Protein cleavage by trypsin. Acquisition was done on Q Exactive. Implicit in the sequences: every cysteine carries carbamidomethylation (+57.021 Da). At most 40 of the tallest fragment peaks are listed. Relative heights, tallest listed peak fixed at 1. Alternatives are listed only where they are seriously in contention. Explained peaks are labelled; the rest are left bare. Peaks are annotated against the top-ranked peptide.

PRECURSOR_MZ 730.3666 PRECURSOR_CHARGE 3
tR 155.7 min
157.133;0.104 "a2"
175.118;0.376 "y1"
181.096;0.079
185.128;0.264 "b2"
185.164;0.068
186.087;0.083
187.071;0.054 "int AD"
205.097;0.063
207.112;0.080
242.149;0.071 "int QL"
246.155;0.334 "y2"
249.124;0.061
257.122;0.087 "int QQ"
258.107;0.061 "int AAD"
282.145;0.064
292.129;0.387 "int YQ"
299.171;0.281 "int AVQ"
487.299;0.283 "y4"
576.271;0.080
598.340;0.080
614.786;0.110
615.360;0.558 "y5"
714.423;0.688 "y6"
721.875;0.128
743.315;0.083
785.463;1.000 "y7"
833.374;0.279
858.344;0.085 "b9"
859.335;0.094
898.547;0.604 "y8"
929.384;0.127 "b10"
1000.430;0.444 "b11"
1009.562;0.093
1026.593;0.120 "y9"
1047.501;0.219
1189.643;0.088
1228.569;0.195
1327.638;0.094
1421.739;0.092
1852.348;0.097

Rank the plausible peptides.
LAADAGDDEAAYQLAVQQLAR
Assignment confidence: 0.99
Alternative assignments: none close

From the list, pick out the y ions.
y1, y2, y4, y5, y6, y7, y8 and y9.

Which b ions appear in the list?
b2, b9, b10 and b11.

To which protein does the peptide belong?
Thioredoxin (PA4061, Q9HWW7), residues 214 to 234.